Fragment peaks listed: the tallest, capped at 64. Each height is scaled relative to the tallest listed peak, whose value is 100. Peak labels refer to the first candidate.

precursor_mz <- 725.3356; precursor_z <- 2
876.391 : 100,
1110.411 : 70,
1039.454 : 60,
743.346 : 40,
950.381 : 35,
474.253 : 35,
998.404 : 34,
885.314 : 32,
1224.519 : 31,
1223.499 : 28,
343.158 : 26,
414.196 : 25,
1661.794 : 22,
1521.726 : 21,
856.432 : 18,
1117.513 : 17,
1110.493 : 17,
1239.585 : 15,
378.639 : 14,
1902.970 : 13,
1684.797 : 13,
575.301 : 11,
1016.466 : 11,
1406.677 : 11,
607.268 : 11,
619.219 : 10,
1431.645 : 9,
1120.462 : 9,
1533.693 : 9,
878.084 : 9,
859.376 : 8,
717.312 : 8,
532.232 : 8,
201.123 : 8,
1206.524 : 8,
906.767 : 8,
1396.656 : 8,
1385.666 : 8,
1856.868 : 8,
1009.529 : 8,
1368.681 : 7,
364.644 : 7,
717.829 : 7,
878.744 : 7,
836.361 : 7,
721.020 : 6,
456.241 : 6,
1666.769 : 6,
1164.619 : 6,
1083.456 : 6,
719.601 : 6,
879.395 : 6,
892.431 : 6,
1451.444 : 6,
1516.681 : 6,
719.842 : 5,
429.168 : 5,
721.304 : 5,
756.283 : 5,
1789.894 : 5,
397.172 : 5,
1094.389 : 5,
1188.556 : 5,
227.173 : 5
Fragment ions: 607.268 = y5, 721.304 = y6, 950.381 = y8, 1110.411 = y9, 1223.499 = y10, 227.173 = b2
Peptide candidates:
- ILIC[+57.0215]DNNDQ[+0.9840]TSR 0.70
- ILIC[+57.0215]DNN[+0.9840]DQTSR 0.10
The doubt is over which residue is modified.
Neutral mass: 1448.657 Da

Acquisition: Organism: Mus musculus. Sample conditions: material: sperm from caudal epididymis; time: 8 weeks old; multiplexed genotypes: Tmem232 knockout and wild type. Protease for the digest: trypsin. Note that the instrument was timsTOF Pro. Note that fragments of known charge are reported as if singly charged.